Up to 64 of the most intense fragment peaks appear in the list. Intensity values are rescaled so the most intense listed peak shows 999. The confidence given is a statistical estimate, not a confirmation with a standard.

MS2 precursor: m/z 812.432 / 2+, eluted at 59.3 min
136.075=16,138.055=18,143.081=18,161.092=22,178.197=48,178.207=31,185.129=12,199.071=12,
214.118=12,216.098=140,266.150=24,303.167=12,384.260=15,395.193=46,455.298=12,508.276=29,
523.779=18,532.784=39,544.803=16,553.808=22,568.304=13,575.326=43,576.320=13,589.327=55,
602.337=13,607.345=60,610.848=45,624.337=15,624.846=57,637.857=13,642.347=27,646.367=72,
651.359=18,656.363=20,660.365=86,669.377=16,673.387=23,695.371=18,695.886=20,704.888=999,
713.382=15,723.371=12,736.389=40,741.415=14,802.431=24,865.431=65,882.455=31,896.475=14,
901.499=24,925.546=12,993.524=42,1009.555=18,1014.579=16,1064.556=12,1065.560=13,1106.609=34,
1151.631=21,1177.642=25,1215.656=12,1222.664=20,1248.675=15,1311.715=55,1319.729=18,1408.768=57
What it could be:
1) TNPPAELVEEKIAAAA 99%
Molecular formula: C71H118N18O25
Bonds covered: 8 of 15
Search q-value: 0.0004
Protein match: Glycine cleavage system P protein (LOC112278523, A0A2K1IAR7)
Protein's organism: Physcomitrium patens
Neutral mass: 1622.849 Da
Residues the ladder does not order: T1-N2, P4-E6, E10-I12
Matched peaks: {"161.092": "y2+", "303.167": "y4+", "673.387": "y7+", "802.431": "y8+", "901.499": "y9+", "1014.579": "y10+", "1311.715": "y13+", "656.363": "y13++", "1408.768": "y14+", "704.888": "y14++", "216.098": "b2+", "723.371": "b7+", "143.081": "y2-H2O+", "214.118": "y3-H2O+", "695.886": "y14-H2O++", "199.071": "b2-NH3+", "695.371": "a7+", "185.129": "int IA", "266.150": "int PPA", "384.260": "int KIAA", "395.193": "int PPAE", "508.276": "int PPAEL", "607.345": "int PPAELV"}

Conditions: The sample was obtained from Physcomitrium patens. Peptidomic mass spectrometry of the moss Physcomitrella patens was used to validate translation of small open reading frames predicted in long non-coding RNAs. Sample details: material: gametophore; extract: endogenous peptides. Protease treatment was omitted before the peptides were measured. The instrument was Q Exactive HF, and the fragmentation method was HCD.